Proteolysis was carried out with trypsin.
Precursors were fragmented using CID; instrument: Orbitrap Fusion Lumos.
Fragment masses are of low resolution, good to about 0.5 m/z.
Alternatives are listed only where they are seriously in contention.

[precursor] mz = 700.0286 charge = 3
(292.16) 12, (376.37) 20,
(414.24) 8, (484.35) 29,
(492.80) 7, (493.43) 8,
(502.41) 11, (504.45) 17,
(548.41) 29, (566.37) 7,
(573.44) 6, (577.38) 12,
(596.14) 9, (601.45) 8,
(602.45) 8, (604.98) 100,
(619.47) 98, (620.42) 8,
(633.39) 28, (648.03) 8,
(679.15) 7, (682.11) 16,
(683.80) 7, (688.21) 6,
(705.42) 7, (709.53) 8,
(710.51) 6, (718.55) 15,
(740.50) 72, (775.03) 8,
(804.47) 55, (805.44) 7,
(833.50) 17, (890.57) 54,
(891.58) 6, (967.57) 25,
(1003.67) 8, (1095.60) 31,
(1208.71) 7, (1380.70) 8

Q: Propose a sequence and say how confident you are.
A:
1. [TMT6plex]-SGDSEVYQLGDVS[Formyl]QK[TMT6plex] (good)

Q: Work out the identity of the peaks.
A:
- y(1), 376.37
- b(7)++, 484.35
- y(7)-H2O++, 493.43
- y(7)++, 502.41
- y(2), 504.45
- b(8)++ or a(4), 548.41
- y(8)++, 566.37
- b(9)-H2O++, 596.14
- y(3)-H2O, 601.45
- b(9)++, 604.98
- y(3), 619.47
- y(3) isotope, 620.42
- b(10)++, 633.39
- y(9)++, 648.03
- b(11)-H2O++, 682.11
- b(5), 705.42
- y(4), 718.55
- b(12)++, 740.50
- b(6), 804.47
- y(5), 833.50
- y(6), 890.57
- b(7), 967.57
- y(7), 1003.67
- b(8), 1095.60
- b(9), 1208.71
- b(11), 1380.70

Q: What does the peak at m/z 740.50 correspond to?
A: m/z 740.50 is identified as b(12)++, representing the first 12 residues (SGDSEVYQLGDV), charge 2+.